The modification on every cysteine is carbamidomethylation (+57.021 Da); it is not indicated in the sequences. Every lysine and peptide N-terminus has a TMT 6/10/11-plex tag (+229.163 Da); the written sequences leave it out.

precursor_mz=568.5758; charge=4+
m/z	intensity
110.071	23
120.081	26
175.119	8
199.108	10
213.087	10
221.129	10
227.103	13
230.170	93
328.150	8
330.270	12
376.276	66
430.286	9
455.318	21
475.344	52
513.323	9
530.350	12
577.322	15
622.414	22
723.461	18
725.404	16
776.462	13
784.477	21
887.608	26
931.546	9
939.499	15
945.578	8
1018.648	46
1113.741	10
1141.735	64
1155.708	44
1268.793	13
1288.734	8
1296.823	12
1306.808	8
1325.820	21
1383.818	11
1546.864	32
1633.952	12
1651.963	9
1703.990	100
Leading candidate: ISM[+15.9949]PDVDLHMKGPK
Certainty: 0.99
Modifications: oxidation on M3; Formula: C92[13C]12H174N21[15N]3O27S2; Theoretical neutral mass: 2270.2735 Da; Intensity explained: 45%; Cleavages seen: 9 of 13; From protein: Neuroblast differentiation-associated protein AHNAK (AHNAK, Q09666); Organism: Homo sapiens; Observed mass: 2270.274 Da
Peak identities: [(110.071, "immonium H"), (230.170, "whole tag"), (376.276, "y1"), (430.286, "b2"), (455.318, "y2-H2O"), (513.323, "y3-NH3"), (530.350, "y3"), (577.322, "b3"), (725.404, "b5-CH4SO"), (887.608, "y4"), (939.499, "b13-H2O++"), (1018.648, "y5"), (1155.708, "y6"), (1268.793, "y7"), (1383.818, "y8")]

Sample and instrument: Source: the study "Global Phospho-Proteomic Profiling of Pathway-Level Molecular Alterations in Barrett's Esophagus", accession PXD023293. Source species: Homo sapiens. Sample details: material: esophageal biopsy; multiplexed: Barrett's esophagus, paired adjacent normal and non-Barrett's control biopsies. Proteins were proteolysed with trypsin. Which instrument? Q Exactive HF-X. Charge deconvolution was applied to those fragments whose charge was readable.